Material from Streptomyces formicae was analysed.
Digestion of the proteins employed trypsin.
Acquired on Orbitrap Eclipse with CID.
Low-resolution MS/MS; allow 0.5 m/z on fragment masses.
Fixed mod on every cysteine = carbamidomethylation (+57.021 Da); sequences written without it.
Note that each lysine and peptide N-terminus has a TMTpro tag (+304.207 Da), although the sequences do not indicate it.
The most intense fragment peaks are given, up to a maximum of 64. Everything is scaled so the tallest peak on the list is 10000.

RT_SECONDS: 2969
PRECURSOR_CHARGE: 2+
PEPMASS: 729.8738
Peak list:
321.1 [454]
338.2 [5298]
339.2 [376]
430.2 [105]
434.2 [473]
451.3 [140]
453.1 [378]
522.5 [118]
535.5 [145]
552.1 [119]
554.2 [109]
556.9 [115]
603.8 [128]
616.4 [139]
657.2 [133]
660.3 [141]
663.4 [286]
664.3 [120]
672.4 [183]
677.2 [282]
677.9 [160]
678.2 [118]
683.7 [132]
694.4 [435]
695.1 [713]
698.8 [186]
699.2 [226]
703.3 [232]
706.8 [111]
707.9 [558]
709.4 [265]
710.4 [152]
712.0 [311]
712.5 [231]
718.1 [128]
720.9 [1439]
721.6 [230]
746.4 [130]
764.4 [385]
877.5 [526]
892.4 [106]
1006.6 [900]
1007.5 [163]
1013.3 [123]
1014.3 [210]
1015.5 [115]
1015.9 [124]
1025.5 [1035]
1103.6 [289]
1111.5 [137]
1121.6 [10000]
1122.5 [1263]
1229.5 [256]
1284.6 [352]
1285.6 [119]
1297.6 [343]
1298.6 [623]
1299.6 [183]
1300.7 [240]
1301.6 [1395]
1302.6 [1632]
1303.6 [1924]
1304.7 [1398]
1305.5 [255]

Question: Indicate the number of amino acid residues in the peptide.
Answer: 9 amino acid residues.

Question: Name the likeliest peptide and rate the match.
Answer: {"ETQTLEDYR": 0.99}

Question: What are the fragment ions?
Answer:
338.2 → y2 +YR
453.1 → y3 +D
1025.5 → y8
434.2 → b1 +E
663.4 → b3 +TQ
764.4 → b4 +T
877.5 → b5 +L
1006.6 → b6 +E
1121.6 → b7 +D
1284.6 → b8 +Y
321.1 → y2-NH3
677.2 → y5-H2O
1103.6 → b7-H2O
720.9 → parent-H2O^2
664.3 → b3 iso1
1122.5 → b7 iso1
1285.6 → b8 iso1

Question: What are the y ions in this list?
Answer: y2, y3 and y8.

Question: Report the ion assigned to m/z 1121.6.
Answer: The ion b7 gives the peak at m/z 1121.6; it corresponds to the first 7 residues (ETQTLED), charge 1+.

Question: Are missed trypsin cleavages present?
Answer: None were missed.